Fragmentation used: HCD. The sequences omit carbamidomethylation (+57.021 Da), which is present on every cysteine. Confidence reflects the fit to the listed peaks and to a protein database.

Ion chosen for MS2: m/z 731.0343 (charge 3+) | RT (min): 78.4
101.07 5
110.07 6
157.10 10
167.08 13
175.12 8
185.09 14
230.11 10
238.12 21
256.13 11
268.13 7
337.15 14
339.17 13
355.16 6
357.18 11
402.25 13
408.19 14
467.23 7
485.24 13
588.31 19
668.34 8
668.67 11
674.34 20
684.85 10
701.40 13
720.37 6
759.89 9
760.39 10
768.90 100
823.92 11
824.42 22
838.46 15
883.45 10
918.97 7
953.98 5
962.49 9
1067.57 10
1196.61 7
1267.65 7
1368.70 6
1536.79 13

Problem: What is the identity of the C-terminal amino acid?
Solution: R = arginine.

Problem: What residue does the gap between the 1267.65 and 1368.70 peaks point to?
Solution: Taking the difference yields 101.05, in agreement with threonine (T), residue mass 101.05.

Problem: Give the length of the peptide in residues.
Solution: Its length is 21 residues.

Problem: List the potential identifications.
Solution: [Acetyl]-GAPSATQPATAETQHIADQVR, high, 99%

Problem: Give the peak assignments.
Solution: 101.07 = Q immonium, 110.07 = H immonium, 157.10 = PS-CO internal, 167.08 = PS-H2O internal, 175.12 = y_1, 185.09 = PS internal, 230.11 = TQ internal, 238.12 = APS-H2O internal, 256.13 = APS internal, 268.13 = b_3, 337.15 = b_4-H2O, 355.16 = b_4, 357.18 = PSAT internal, 402.25 = y_3, 408.19 = b_5-H2O, 485.24 = PSATQ internal, 588.31 = y_5, 674.34 = y_19+++, 684.85 = y_12++, 701.40 = y_6, 720.37 = y_13++, 759.89 = y_14-H2O++, 760.39 = y_14-NH3++, 768.90 = y_14++, 823.92 = y_15-H2O++, 824.42 = y_15-NH3++, 838.46 = y_7, 883.45 = y_16++, 918.97 = y_17++, 953.98 = y_18-NH3++, 962.49 = y_18++, 1067.57 = y_9, 1196.61 = y_10, 1267.65 = y_11, 1368.70 = y_12, 1536.79 = y_14